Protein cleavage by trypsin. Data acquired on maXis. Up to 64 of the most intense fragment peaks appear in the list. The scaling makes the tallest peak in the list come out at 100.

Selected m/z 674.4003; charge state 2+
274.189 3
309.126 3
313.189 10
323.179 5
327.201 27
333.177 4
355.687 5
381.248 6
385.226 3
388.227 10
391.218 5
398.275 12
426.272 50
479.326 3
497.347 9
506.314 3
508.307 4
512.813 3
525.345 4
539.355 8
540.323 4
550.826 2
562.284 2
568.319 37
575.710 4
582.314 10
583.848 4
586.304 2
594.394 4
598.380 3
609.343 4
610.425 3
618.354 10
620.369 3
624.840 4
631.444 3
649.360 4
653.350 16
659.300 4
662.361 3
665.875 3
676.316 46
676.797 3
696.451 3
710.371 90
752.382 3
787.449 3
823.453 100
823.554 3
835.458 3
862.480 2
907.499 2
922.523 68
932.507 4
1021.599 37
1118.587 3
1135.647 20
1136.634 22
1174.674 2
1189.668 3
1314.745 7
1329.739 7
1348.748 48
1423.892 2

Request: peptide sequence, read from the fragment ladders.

Precursor m/z 674.4003 at 2+ works out to 1346.786 Da neutral mass.

In the y series, reading runs from the C-terminus and begins at water plus a proton (19.018):
y2 274.189: +255.171 = possibly R + V (order not shown)
y3 388.227: +114.038 = N
y4 582.314: +194.087 = H(+57.02)
y5 653.350: +71.036 = A
y6 710.371: +57.021 = G
y7 823.453: +113.082 = L/I
y8 922.523: +99.070 = V
y9 1021.599: +99.076 = V
y10 1135.647: +114.048 = N
From the last y ion to the intact peptide (MH+): 212.15 = possibly L/I + V (order not shown)

b ladder, read from the N-terminal end, beginning with a proton (1.007):
b(n) 327.201: +326.194 = an unresolved gap
b(n) 426.272: +99.071 = V
b(n) 525.345: +99.073 = V

So far the sequence reads [212.15]NVVLGAH[+57.0215]N[255.171], with masses in place of the unread parts. L is written for L/I.

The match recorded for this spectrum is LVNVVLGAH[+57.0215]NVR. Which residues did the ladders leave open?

212.15 = LV (calculated 212.152)
255.171 = VR (calculated 255.170)
Calculated mass 1346.778 Da; observed 1346.786 Da.

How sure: 90%
Ion assignments:
274.19 → y2
313.19 → internal-VNV
327.20 → b3
355.69 → y6²⁺
388.23 → y3
398.28 → a4
426.27 → b4
497.35 → a5
508.31 → b5-NH3
525.35 → b5
568.32 → y10²⁺
582.31 → y4
609.34 → y11-NH3²⁺
653.35 → y5
665.88 → precursor-NH3²⁺
710.37 → y6
823.45 → y7
922.52 → y8
1021.60 → y9
1118.59 → y10-NH3
1135.65 → y10